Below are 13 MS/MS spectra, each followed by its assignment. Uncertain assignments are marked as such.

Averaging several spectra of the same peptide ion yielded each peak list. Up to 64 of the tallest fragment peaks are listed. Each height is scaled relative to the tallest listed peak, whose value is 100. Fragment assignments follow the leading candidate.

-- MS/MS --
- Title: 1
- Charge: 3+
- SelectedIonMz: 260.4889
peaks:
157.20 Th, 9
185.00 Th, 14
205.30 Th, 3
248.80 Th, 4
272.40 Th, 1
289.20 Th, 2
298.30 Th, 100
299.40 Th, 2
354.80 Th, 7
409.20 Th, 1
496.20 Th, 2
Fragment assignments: {"y3 +HPR": 409.20, "y3^2": 205.30, "y4 +S": 496.20, "y4^2": 248.80, "y5^2 +V": 298.30, "y6^2 +L": 354.80, "b2 +AL": 185.00, "y5-H2O^2": 289.20, "a2 or y1-H2O": 157.20}
Possible sequences: {"ALVSHPR": "near certain, 99%"}
Chemical formula: C34H58N12O9
Share of listed intensity explained: 98%
Organism: Escherichia coli

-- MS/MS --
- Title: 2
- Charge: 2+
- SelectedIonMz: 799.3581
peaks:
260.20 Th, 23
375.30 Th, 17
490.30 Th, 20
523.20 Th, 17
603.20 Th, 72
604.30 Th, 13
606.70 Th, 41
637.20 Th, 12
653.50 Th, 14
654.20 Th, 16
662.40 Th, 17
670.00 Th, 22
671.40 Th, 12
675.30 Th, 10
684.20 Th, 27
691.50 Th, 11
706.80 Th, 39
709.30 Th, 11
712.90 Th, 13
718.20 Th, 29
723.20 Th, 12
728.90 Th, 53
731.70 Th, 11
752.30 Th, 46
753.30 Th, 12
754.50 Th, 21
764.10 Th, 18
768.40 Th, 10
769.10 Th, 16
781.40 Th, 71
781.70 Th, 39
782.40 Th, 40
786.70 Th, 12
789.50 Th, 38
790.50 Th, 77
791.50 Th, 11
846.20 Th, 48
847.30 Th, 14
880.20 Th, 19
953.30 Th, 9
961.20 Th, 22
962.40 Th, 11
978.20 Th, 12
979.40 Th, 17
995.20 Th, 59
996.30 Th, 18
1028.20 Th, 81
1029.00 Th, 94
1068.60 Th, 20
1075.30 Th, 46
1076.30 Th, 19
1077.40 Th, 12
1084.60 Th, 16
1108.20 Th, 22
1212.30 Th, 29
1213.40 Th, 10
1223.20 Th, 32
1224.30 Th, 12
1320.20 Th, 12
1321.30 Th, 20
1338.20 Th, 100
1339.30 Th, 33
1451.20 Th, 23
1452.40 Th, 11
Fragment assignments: {"y2 +LK": 260.20, "y4 +DD": 490.30, "y5 +I": 603.20, "y6 +D": 718.20, "y8 +GA": 846.20, "y9 +D": 961.20, "y10 +N": 1075.30, "y11 +H": 1212.30, "y11^2": 606.70, "y12^2 +E": 671.40, "y13^2 +A": 706.80, "b5": 523.20, "b6 +N": 637.20, "b7 +D": 752.30, "b9 +GA": 880.20, "b10 +D": 995.20, "b11 +I": 1108.20, "b12 +D": 1223.20, "b13 +D": 1338.20, "b10-NH3": 978.20, "b13-H2O": 1320.20, "b13-NH3": 1321.30, "precursor-H2O^2": 790.50, "y5+i": 604.30, "b7+i": 753.30, "y8+i": 847.30, "b10+i": 996.30, "y10+i": 1076.30, "y11+i": 1213.40, "b12+i": 1224.30, "b13+i": 1339.30}
Possible sequences: {"ANAEHNDGADIDDLK": "near certain, 99%"}
Chemical formula: C64H100N20O28
Share of listed intensity explained: 54%
Organism: Escherichia coli

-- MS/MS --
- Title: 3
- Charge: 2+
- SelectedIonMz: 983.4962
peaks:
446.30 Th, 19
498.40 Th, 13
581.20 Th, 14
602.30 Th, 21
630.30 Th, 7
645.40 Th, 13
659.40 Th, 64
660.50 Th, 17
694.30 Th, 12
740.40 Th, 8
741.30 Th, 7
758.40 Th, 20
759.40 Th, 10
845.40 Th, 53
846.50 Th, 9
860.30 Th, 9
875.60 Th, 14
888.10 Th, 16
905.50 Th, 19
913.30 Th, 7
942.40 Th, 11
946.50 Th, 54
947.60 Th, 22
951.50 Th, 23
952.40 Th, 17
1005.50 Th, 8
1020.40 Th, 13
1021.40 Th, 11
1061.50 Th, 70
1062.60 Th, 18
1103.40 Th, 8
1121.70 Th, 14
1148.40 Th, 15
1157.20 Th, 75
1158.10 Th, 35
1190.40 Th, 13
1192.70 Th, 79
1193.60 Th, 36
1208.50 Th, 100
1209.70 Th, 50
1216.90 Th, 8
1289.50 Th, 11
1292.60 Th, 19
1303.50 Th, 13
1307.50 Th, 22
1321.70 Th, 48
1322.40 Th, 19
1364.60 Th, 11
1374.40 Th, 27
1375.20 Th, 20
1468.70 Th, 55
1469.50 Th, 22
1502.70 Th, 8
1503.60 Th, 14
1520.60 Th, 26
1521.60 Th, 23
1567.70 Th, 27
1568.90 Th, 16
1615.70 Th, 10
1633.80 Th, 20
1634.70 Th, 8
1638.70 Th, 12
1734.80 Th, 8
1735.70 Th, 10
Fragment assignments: {"y4": 446.30, "y6 +GV": 602.30, "y7 +G": 659.40, "y8 +W": 845.40, "y9 +T": 946.50, "y10 +D": 1061.50, "y11 +F": 1208.50, "y12 +I": 1321.70, "y13 +M[+15.9949]": 1468.70, "y14 +V": 1567.70, "y15 +A": 1638.70, "b7": 645.40, "b8 +I": 758.40, "b9 +F": 905.50, "b10 +D": 1020.40, "b12 +TW": 1307.50, "b13 +G": 1364.60, "b15 +GV": 1520.60, "b16 +L": 1633.80, "b17 +T": 1734.80, "b8-H2O": 740.40, "b11-H2O": 1103.40, "b12-H2O": 1289.50, "b15-H2O": 1502.70, "b15-NH3": 1503.60, "b16-H2O": 1615.70, "y7+i": 660.50, "b8+i": 759.40, "y8+i": 846.50, "y9+i": 947.60, "b10+i": 1021.40, "y10+i": 1062.60, "y11+i": 1209.70, "y13+i": 1469.50, "b15+i": 1521.60, "b16+i": 1634.70, "b17+i": 1735.70}
Possible sequences: {"AGAQAVM[+15.9949]IFDTWGGVLTGR": "near certain, 99%"}
Chemical formula: C87H136N24O26S
Share of listed intensity explained: 63%
Organism: Escherichia coli

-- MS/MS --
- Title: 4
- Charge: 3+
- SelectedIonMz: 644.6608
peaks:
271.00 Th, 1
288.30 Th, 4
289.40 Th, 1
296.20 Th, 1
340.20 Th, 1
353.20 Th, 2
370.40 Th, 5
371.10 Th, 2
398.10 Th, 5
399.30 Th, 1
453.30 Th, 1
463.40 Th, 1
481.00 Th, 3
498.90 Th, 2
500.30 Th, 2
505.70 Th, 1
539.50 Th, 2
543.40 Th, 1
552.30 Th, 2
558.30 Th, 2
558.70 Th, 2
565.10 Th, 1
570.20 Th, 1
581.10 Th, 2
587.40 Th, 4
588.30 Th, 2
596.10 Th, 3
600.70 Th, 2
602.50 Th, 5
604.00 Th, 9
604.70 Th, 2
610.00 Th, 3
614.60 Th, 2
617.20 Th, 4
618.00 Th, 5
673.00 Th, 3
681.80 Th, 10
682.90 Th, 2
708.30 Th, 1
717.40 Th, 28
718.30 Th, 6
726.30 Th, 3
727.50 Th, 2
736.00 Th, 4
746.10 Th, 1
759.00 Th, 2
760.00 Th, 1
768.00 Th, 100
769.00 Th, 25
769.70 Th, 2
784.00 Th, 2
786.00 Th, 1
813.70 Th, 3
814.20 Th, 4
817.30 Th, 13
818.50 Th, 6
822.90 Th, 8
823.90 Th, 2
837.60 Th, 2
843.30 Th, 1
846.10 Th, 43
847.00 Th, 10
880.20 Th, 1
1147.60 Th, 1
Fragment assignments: {"y2 +LR": 288.30, "y4 +PD": 500.30, "y5 +S": 587.40, "y10^2": 604.00, "y11^2 +R": 681.80, "y13^2 +TA": 768.00, "y14^2 +V": 817.30, "y15^2 +G": 846.10, "b5": 398.10, "b8 +TAR": 726.30, "b16^2": 822.90, "b5+i": 399.30, "y5+i": 588.30}
Possible sequences: {"AGLGVTARPVEM[+15.9949]M[+15.9949]SPDLR": "near certain, 99%"}
Chemical formula: C80H138N24O27S2
Share of listed intensity explained: 54%
Organism: Escherichia coli

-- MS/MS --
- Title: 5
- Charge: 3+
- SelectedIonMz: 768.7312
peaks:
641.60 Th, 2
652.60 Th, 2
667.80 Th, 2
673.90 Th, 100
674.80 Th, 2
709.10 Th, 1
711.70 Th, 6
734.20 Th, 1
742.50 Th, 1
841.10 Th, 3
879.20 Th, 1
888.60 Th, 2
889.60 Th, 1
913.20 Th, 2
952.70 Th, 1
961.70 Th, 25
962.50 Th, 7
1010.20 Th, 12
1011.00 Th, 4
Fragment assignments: {"y8": 888.60, "y15^2": 841.10, "y18^2 +PGS": 961.70, "y19^2 +P": 1010.20, "y20^3 +L": 711.70, "y8+i": 889.60}
Possible sequences: {"GDLPPGSGKPEM[+15.9949]YASDLVTLLK": "toss-up, 60%"}

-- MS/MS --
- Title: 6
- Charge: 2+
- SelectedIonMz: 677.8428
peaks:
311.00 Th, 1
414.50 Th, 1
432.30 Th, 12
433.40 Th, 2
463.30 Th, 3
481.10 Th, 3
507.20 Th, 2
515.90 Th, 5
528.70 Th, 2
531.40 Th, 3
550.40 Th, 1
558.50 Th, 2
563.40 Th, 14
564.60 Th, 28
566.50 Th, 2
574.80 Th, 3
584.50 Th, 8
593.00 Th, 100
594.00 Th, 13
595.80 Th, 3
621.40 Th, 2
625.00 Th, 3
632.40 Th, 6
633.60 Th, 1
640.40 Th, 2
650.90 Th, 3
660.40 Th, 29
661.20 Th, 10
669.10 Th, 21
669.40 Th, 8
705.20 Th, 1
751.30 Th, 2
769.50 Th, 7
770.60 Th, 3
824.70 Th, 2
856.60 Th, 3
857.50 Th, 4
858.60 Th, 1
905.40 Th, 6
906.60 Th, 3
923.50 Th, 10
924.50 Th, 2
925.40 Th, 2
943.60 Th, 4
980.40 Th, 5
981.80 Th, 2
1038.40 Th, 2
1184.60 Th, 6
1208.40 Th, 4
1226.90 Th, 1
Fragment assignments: {"y4": 432.30, "y5 +V": 531.40, "y6 +T": 632.40, "y7 +H": 769.50, "y8 +S": 856.60, "y9 +S": 943.60, "y10^2 +S": 515.90, "y11^2 +P": 564.60, "y12 +G": 1184.60, "y12^2": 593.00, "b10": 923.50, "b11 +G": 980.40, "y9-H2O^2": 463.30, "y13-H2O^2": 640.40, "b10-H2O": 905.40, "precursor-H2O^2": 669.10, "y4+i": 433.40, "y6+i": 633.60, "y7+i": 770.60, "b10-H2O+i": 906.60, "b10+i": 924.50}
Possible sequences: {"GIGPSSSHTVGPMK": "near certain, 99%"}
Chemical formula: C57H95N17O19S
Share of listed intensity explained: 64%

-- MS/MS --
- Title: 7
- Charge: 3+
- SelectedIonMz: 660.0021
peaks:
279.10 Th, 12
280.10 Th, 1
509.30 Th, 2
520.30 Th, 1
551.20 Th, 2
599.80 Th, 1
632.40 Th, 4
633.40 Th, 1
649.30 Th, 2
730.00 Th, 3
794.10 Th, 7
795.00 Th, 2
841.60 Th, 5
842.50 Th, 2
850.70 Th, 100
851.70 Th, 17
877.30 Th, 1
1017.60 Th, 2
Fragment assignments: {"y2 +PY": 279.10, "y4 +KL": 520.30, "y5 +E": 649.30, "b13^2": 730.00, "b14^2 +K": 794.10, "b15^2 +L": 850.70, "b15-H2O^2": 841.60}
Possible sequences: {"DRFNVPVSDADIEKLPY": "very likely, 90%"}
Chemical formula: C89H136N22O29
Share of listed intensity explained: 79%
Organism: Escherichia coli

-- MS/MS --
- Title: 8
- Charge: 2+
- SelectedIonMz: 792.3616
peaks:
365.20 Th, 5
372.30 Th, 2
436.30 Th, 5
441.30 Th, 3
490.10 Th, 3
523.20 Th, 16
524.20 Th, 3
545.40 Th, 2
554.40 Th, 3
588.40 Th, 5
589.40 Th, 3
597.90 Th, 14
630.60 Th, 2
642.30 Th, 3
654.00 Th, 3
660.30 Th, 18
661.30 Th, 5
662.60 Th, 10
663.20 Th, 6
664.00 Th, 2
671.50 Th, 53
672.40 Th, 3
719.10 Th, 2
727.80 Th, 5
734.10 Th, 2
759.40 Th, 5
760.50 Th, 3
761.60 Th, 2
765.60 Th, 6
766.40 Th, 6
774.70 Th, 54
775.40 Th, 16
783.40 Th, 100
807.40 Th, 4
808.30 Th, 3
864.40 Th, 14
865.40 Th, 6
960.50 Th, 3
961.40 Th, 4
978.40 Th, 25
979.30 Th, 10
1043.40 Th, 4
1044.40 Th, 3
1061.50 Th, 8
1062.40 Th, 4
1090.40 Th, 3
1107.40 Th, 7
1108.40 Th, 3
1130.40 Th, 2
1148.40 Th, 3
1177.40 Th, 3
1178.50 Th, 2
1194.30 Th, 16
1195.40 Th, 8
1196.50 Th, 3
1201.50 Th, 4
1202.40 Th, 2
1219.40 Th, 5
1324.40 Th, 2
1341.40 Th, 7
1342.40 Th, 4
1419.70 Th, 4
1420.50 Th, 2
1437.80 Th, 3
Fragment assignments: {"y3 +SMK": 365.20, "y4 +A": 436.30, "y5 +S": 523.20, "y6 +H": 660.30, "y7 +F": 807.40, "y8 +G": 864.40, "y9 +N": 978.40, "y10 +E": 1107.40, "y10^2": 554.40, "y11 +S": 1194.30, "y11^2": 597.90, "y12 +F": 1341.40, "y12^2": 671.50, "y13^2 +I": 727.80, "b9": 1061.50, "b10 +S": 1148.40, "b11 +A": 1219.40, "y6-H2O": 642.30, "y9-H2O": 960.50, "y9-NH3": 961.40, "y10-NH3": 1090.40, "y11-NH3": 1177.40, "b7-H2O": 759.40, "b9-H2O": 1043.40, "b10-H2O": 1130.40, "b11-H2O": 1201.50, "b13-H2O": 1419.70, "precursor-H2O^2": 783.40, "y5+i": 524.20, "y6+i": 661.30, "b7-H2O+i": 760.50, "y7+i": 808.30, "y8+i": 865.40, "y9+i": 979.30, "b9+i": 1062.40, "y10+i": 1108.40, "y11-NH3+i": 1178.50, "y11+i": 1195.40, "y12+i": 1342.40}
Possible sequences: {"EIFSENGFHSASMK": "near certain, 99%"}
Chemical formula: C69H102N18O23S
Share of listed intensity explained: 73%
Organism: Escherichia coli

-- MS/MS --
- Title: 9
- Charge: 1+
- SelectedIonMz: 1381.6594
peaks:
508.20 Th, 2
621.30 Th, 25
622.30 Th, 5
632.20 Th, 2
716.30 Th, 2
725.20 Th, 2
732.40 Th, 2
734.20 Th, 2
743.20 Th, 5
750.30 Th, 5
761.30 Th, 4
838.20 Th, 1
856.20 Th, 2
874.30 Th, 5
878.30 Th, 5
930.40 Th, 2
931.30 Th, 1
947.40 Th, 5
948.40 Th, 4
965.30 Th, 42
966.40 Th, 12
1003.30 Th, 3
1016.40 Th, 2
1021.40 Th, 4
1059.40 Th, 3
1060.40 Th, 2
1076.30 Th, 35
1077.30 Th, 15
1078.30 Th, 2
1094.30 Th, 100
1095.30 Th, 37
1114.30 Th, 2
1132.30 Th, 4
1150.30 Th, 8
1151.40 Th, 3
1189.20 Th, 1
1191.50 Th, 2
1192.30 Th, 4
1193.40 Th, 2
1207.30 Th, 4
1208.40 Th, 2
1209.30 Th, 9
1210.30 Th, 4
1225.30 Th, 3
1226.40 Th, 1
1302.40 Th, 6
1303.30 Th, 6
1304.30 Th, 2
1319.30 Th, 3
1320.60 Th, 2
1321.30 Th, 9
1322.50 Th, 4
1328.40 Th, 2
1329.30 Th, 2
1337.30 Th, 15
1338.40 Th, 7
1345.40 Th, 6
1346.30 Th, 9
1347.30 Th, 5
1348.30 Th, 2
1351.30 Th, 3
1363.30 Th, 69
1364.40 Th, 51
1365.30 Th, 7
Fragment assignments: {"y5": 621.30, "y8 +SKE": 965.30, "y9 +E": 1094.30, "y10 +D": 1209.30, "y9-H2O": 1076.30, "b8-H2O": 856.20, "b9-H2O": 1003.30, "b10-H2O": 1132.30, "precursor-H2O": 1363.30, "y5+i": 622.30, "y8+i": 966.40, "y9-H2O+i": 1077.30, "y9+i": 1095.30, "y10+i": 1210.30}
Possible sequences: {"ATDESKELFEGR": "near certain, 99%"}
Chemical formula: C58H92N16O23
Share of listed intensity explained: 61%
Organism: Escherichia coli

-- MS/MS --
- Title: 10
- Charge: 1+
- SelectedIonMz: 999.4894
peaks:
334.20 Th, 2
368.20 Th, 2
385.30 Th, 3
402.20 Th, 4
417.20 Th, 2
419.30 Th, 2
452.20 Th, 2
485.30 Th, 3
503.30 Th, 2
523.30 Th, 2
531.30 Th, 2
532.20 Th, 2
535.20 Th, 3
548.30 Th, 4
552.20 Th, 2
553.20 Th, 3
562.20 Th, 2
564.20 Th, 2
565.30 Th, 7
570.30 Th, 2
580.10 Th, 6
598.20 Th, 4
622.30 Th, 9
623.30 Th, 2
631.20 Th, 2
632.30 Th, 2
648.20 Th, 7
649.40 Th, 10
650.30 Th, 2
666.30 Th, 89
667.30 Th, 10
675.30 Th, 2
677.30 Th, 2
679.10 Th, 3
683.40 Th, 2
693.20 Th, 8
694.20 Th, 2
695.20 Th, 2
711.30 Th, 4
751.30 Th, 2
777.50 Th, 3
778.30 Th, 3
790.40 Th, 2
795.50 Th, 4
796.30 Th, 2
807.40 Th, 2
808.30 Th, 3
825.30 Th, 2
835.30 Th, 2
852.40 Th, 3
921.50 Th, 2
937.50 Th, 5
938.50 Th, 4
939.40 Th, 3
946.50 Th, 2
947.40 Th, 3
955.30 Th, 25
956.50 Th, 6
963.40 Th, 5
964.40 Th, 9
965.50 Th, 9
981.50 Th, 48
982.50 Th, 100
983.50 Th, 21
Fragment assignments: {"y4": 565.30, "y5 +T": 666.30, "y7 +GE": 852.40, "b6-H2O": 693.20, "precursor-H2O": 981.50, "precursor-NH3": 982.50, "y5+i": 667.30, "b6-H2O+i": 694.20}
Possible sequences: {"FGETYINR": "near certain, 99%"}
Chemical formula: C45H66N12O14
Share of listed intensity explained: 55%
Organism: Escherichia coli

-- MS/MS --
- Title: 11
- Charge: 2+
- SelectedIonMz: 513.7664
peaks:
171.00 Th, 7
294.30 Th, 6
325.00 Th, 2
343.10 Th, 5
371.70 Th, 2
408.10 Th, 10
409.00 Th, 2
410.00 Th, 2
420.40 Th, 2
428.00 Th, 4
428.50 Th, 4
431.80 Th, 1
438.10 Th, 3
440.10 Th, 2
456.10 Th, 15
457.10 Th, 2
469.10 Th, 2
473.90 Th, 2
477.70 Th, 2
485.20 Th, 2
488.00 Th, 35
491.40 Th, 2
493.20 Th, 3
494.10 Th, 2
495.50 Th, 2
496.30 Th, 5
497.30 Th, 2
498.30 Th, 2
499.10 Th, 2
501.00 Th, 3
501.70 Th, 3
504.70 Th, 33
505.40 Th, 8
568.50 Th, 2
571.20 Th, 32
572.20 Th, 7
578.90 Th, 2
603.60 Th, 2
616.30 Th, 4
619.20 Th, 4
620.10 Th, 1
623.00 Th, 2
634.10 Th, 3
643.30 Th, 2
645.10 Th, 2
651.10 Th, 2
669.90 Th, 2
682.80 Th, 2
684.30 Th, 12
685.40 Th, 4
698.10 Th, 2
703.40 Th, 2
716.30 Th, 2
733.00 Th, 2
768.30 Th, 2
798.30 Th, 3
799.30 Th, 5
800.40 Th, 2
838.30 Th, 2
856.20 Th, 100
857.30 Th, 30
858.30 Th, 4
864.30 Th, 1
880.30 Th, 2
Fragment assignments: {"y3 +NFK": 408.10, "y4 +Y": 571.20, "y5 +L": 684.30, "y6 +D": 799.30, "y7 +G": 856.20, "b2 +GI": 171.00, "b4 +GD": 343.10, "b5 +L": 456.10, "b6 +Y": 619.20, "b8 +NF": 880.30, "y7-H2O": 838.30, "b4-H2O": 325.00, "b5-H2O": 438.10, "b7-NH3": 716.30, "precursor-H2O^2": 504.70, "precursor-NH3^2": 505.40, "y3+i": 409.00, "b5+i": 457.10, "y4+i": 572.20, "b6+i": 620.10, "y5+i": 685.40, "y6+i": 800.40, "y7+i": 857.30}
Possible sequences: {"GIGDLYNFK": "near certain, 99%"}
Chemical formula: C48H71N11O14
Share of listed intensity explained: 70%
Organism: Escherichia coli

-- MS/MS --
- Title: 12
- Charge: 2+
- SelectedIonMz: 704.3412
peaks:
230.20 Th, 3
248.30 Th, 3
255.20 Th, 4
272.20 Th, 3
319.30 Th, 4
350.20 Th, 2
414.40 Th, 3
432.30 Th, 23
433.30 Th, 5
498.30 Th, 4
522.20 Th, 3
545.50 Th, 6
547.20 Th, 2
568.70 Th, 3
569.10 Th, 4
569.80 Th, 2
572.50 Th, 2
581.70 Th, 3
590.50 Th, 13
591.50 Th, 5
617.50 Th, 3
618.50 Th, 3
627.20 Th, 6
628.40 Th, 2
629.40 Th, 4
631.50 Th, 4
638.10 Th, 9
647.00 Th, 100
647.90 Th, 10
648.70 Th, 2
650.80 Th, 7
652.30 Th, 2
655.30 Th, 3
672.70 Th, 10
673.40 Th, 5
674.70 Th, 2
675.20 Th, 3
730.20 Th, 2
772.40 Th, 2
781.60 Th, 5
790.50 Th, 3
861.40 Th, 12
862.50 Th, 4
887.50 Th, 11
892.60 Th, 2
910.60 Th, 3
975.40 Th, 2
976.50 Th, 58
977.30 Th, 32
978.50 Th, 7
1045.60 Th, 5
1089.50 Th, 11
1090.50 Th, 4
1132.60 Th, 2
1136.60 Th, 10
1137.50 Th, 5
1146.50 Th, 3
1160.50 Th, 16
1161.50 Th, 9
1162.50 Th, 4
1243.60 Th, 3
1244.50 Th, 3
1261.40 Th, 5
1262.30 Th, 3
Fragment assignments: {"y2 +TK": 248.30, "y3 +A": 319.30, "y4 +I": 432.30, "y5 +D": 547.20, "y6 +A": 618.50, "y8 +EY": 910.60, "y10 +PE": 1136.60, "y11^2 +R": 647.00, "b2 +DR": 272.20, "b4 +PE": 498.30, "b5 +E": 627.20, "b6 +Y": 790.50, "b7 +A": 861.40, "b8 +D": 976.50, "b9 +I": 1089.50, "b10 +A": 1160.50, "y2-H2O": 230.20, "y11-H2O^2": 638.10, "b2-NH3": 255.20, "b6-H2O": 772.40, "b11-H2O": 1243.60, "y4+i": 433.30, "b7+i": 862.50, "b9+i": 1090.50, "y10+i": 1137.50, "b10+i": 1161.50}
Possible sequences: {"DRPEEYADIATK": "near certain, 99%"}
Chemical formula: C60H94N16O23
Share of listed intensity explained: 62%
Organism: Escherichia coli

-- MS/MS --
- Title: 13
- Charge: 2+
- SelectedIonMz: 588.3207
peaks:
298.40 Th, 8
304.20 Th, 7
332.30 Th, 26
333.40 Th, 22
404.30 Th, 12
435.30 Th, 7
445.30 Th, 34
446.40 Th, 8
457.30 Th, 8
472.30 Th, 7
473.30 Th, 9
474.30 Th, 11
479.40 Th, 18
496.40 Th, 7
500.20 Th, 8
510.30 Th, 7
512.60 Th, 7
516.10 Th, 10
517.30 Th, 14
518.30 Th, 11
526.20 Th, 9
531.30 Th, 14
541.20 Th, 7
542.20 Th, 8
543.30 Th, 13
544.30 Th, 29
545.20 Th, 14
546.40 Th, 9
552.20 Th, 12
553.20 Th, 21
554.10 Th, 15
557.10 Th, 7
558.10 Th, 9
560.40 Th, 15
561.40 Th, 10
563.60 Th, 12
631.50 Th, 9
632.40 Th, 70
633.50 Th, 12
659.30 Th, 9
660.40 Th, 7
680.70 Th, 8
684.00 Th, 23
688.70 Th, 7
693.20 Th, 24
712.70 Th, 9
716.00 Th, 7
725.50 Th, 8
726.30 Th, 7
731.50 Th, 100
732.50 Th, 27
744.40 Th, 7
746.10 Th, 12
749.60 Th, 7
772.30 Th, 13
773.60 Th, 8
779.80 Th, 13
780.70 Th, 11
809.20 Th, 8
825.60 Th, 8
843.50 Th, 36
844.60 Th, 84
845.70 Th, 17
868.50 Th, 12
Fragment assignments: {"y4": 404.30, "y5 +L": 517.30, "y6 +D": 632.40, "y7 +V": 731.50, "y8 +L": 844.60, "y9^2 +I": 479.40, "b3 +DCI": 332.30, "b4 +L": 445.30, "b5 +V": 544.30, "b6 +D": 659.30, "b8 +LA": 843.50, "a3": 304.20, "b4+i": 446.40, "b5+i": 545.20, "y6+i": 633.50, "y7+i": 732.50, "y8+i": 845.70}
Possible sequences: {"DCILVDLASVK": "near certain, 99%"}
Chemical formula: C51H90N12O17S
Share of listed intensity explained: 51%
Organism: Escherichia coli

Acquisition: The specimen is from Escherichia coli. The fragmentation method was CID. Low-resolution MS/MS; allow 0.5 m/z on fragment masses.